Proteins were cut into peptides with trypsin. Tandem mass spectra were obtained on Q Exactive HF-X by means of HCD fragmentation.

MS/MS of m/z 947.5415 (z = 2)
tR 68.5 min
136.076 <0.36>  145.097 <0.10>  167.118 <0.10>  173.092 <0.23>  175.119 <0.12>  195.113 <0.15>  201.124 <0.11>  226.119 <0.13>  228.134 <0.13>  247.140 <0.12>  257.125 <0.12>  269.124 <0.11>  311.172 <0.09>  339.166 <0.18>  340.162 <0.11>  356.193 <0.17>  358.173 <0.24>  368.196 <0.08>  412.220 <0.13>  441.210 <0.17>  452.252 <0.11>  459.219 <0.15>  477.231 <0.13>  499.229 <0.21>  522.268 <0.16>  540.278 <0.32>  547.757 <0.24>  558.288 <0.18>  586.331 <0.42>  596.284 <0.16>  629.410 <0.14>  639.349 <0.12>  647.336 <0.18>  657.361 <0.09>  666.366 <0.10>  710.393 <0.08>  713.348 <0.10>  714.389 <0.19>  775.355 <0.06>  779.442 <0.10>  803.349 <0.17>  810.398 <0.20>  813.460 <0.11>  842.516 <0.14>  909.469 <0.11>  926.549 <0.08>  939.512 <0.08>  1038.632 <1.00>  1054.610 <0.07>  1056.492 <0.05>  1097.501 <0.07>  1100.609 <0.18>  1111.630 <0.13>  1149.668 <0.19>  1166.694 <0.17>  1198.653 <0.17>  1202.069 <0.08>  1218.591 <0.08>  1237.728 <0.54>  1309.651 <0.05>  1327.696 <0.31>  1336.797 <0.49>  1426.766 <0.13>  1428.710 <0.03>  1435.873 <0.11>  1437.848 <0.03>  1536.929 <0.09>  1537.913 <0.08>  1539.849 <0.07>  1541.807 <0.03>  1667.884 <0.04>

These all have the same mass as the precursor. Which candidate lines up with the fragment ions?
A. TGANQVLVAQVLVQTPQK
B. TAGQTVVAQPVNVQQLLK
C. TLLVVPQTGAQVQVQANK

Best fit: B

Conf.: almost certain
Annotation:
145.097 → a2
173.092 → b2
201.124 → int(TV)
226.119 → int(QP)
228.134 → int(VQ)
257.125 → int(QQ)
311.172 → int(PVN)
340.162 → b4-H2O
356.193 → int(VQQ)
358.173 → b4
441.210 → b5-H2O
459.219 → b5
540.278 → b6-H2O
558.288 → b6
629.410 → y5
639.349 → b7-H2O
657.361 → b7
710.393 → b8-H2O
842.516 → y7
1038.632 → y9
1149.668 → y10-NH3
1166.694 → y10
1237.728 → y11
1336.797 → y12
1435.873 → y13
1536.929 → y14
Looks chimeric with: YGPQYGHPPPPPPPPDYGPHADSPVLM[Oxidation]VYGLDQSK (4+, m/z 947.45): y4 477.231, y6 647.336, b7 803.349, y7 810.398, y8 909.469